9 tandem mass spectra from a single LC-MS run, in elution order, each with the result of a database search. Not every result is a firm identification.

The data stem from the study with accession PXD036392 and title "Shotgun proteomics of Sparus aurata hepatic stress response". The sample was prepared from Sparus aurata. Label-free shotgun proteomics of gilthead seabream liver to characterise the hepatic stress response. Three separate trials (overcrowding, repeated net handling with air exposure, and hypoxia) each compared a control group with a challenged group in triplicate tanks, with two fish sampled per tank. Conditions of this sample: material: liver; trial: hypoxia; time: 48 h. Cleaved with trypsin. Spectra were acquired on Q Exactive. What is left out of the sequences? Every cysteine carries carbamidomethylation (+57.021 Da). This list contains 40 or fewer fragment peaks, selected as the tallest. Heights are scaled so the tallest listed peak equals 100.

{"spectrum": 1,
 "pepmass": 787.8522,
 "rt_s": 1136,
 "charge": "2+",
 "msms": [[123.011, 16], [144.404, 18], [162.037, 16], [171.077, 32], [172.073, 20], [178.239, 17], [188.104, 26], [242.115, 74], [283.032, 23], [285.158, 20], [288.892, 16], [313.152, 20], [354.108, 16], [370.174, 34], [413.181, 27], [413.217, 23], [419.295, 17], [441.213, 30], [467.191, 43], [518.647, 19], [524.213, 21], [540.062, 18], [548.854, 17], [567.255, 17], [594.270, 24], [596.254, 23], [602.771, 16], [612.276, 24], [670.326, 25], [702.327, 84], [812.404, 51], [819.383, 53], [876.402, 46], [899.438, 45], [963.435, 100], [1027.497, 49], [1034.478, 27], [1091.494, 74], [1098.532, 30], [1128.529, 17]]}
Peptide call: GNP[Oxidation]GAAGASGPQGSM[Oxidation]GAR 35%
Ions assigned:
mz,ion
594.270,y6
819.383,y8
876.402,y9
963.435,y10
1034.478,y11
1091.494,y12
702.327,y16^2
172.073,b2
413.181,b5
612.276,b8
812.404,y9-CH4SO
899.438,y10-CH4SO
1027.497,y12-CH4SO
1098.532,y13-CH4SO
670.326,y16-CH4SO^2
467.191,b6-NH3
524.213,b7-NH3
171.077,internal P[Oxidation]G
242.115,internal P[Oxidation]GA
313.152,internal P[Oxidation]GAA
370.174,internal SGPQ
441.213,internal P[Oxidation]GAAGA

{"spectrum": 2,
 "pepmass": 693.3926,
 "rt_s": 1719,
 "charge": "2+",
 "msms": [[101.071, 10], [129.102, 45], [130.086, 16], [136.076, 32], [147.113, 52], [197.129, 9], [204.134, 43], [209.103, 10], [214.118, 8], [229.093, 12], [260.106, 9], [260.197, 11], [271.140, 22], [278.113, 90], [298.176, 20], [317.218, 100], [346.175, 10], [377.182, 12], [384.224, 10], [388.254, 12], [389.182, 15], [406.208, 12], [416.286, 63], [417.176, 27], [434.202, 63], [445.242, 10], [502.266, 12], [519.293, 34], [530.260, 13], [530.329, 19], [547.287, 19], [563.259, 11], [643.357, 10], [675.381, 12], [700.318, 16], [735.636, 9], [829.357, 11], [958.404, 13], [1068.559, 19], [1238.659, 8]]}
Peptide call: VCQASRPVVALGK picked at isotope +1 98%
Ions assigned:
mz,ion
147.113,y1
204.134,y2
317.218,y3
388.254,y4
643.357,y12^2
260.106,b2
1068.559,b10
1238.659,b12
129.102,y1-H2O
130.086,y1-NH3
101.071,Q immonium

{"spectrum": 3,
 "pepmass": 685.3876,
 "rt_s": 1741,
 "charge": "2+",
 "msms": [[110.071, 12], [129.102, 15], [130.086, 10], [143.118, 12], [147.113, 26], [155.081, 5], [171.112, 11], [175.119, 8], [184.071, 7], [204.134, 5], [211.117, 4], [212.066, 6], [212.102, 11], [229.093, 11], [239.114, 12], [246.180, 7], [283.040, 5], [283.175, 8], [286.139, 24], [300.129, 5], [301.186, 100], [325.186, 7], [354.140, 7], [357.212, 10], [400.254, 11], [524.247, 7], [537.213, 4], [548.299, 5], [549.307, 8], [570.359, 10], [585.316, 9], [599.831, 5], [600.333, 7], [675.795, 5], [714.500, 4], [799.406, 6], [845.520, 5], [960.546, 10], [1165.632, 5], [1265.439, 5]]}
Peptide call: AVTHDFKPNIVK picked at isotope +1 99%
Ions assigned:
mz,ion
147.113,y1
246.180,y2
570.359,y5
845.520,y7
960.546,y8
549.307,y9^2
599.831,y10^2
171.112,b2
524.247,b5
799.406,b7
129.102,y1-H2O
130.086,y1-NH3
143.118,a2
325.186,internal PNI
354.140,internal THD
110.071,H immonium
600.333,y10^2 13C

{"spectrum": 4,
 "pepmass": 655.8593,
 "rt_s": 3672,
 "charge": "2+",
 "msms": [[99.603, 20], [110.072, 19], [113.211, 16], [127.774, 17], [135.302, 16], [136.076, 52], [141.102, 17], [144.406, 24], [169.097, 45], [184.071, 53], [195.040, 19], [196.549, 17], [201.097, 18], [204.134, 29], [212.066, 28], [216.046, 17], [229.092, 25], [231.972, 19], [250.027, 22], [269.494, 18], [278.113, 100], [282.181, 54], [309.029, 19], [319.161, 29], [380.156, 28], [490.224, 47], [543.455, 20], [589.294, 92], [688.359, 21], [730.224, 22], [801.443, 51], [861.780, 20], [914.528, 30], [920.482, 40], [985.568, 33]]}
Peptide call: NNPAILVVGNN[Deamidated]GK 98%
Ions assigned:
mz,ion
204.134,y2
319.161,y3
490.224,y5
589.294,y6
688.359,y7
801.443,y8
914.528,y9
985.568,y10
229.092,b2
212.066,b2-NH3
380.156,b4-NH3
201.097,a2
282.181,internal PAI

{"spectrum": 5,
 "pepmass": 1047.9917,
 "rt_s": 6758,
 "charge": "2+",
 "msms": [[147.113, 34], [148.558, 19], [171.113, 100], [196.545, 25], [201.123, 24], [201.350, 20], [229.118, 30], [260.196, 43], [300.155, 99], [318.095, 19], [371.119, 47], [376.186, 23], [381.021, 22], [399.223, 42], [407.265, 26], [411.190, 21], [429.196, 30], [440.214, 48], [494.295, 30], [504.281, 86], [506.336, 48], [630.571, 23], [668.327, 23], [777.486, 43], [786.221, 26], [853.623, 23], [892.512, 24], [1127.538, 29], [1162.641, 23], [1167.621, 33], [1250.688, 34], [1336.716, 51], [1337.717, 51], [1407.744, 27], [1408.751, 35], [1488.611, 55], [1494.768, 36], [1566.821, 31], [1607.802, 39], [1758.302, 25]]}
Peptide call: DDSAVTSHDSSTN[Deamidated]GLISFLK 99%
Ions assigned:
mz,ion
147.113,y1
260.196,y2
407.265,y3
494.295,y4
777.486,y7
892.512,y8
1167.621,y11
1607.802,y15
318.095,b3
1488.611,b15
371.119,b4-H2O
399.223,internal N[Deamidated]GLI

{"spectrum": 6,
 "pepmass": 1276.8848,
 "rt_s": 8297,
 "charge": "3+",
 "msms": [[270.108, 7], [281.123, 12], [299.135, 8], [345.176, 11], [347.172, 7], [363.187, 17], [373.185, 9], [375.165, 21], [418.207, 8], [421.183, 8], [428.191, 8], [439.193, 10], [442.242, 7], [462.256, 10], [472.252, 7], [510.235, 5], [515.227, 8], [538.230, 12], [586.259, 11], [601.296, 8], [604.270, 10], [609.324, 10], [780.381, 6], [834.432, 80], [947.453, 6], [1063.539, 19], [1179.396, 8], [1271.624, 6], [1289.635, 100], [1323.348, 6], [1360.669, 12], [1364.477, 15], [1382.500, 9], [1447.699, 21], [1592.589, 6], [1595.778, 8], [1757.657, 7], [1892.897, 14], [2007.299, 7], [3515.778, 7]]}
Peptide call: DGPMCMFDNQGGAP[Oxidation]NYYPNSFSAPETQPQFVESK picked at isotope +2 55% or DGPMCM[Oxidation]FDNQGGAPNYYPNSFSAPETQPQFVESK picked at isotope +2 15% or DGPM[Oxidation]CMFDNQGGAPNYYPNSFSAPETQPQFVESK picked at isotope +2 10% or DGPMCMFDNQGGAPNYYP[Oxidation]NSFSAPETQPQFVESK picked at isotope +2 5%
The doubt is over which residue is modified.
Ions assigned for the first candidate:
mz,ion
363.187,y3
462.256,y4
609.324,y5
834.432,y7
1063.539,y9
1289.635,y11
1360.669,y12
1447.699,y13
1892.897,y17
270.108,b3
345.176,y3-H2O
1271.624,y11-H2O
1179.396,b10-NH3
1364.477,b13-NH3
299.135,internal AP[Oxidation]N
373.185,internal PQF
375.165,internal YPN
472.252,internal PQFV
538.230,internal NYYP
601.296,internal PQFVE
604.270,internal PNSFSA

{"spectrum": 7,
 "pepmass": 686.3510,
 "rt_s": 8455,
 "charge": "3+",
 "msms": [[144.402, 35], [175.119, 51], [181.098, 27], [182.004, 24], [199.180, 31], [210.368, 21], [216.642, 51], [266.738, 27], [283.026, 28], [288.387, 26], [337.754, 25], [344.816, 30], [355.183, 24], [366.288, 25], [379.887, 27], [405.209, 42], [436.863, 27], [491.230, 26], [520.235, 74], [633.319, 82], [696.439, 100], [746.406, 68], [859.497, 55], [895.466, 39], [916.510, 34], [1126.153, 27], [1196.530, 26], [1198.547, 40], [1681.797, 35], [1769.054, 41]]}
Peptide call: PVSHVLFDMDGLLLDTER 90%
Ions assigned:
mz,ion
175.119,y1
405.209,y3
520.235,y4
633.319,y5
746.406,y6
859.497,y7
916.510,y8
895.466,b8
1198.547,b11

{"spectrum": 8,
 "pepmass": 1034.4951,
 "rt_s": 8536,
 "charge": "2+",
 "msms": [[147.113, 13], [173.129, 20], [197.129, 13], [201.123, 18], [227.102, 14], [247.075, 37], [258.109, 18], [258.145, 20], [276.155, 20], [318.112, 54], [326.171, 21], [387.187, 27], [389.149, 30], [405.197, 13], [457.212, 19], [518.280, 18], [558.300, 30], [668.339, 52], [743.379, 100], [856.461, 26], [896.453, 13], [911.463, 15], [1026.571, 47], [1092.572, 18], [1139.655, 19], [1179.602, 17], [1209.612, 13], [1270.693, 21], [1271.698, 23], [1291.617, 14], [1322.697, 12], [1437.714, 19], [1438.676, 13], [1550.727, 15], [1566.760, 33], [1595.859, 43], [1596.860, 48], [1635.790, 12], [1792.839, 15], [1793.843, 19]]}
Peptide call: unassigned

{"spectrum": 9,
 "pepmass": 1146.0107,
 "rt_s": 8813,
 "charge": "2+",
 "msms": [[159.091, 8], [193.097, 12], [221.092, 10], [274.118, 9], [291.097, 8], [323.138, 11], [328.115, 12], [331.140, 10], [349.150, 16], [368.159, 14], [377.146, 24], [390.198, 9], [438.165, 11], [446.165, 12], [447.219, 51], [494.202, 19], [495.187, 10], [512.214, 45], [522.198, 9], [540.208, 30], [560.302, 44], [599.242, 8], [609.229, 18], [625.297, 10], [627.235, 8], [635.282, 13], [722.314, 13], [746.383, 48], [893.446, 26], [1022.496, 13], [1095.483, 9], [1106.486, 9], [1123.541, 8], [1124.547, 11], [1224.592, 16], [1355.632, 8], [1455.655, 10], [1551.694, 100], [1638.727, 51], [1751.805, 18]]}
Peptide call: N[Deamidated]GFGYLSPDDTTEFWLGNEK 98%
Ions assigned:
mz,ion
390.198,y3
447.219,y4
560.302,y5
746.383,y6
893.446,y7
1022.496,y8
1123.541,y9
1224.592,y10
1551.694,y13
1638.727,y14
1751.805,y15
377.146,b4
540.208,b5
522.198,b5-H2O
635.282,b6-H2O
722.314,b7-H2O
349.150,a4
512.214,a5
193.097,internal GY-CO
221.092,internal GY
328.115,internal PDD
368.159,internal FGY
159.091,W immonium